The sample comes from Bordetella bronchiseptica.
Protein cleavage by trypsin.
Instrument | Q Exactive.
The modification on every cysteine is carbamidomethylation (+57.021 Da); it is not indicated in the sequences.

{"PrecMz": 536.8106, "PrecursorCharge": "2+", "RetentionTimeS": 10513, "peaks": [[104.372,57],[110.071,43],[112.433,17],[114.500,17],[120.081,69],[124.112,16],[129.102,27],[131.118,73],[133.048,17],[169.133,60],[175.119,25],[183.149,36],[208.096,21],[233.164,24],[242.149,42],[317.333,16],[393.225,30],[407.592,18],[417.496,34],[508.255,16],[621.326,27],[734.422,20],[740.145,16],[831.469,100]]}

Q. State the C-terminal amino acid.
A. Arginine, i.e. R.

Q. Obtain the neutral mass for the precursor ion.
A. (m/z − 1.00728) × 2 = 1071.607 Da.

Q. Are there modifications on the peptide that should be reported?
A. No.

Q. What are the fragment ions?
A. 831.469 is y7 | 120.081 is imm F | 242.149 is b2 | 393.225 is y3 | 621.326 is y5 | 175.119 is y1 | 734.422 is y6 | 508.255 is y4

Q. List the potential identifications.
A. LQPLIDAFR (high)

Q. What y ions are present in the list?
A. y1, y3, y4, y5, y6 and y7.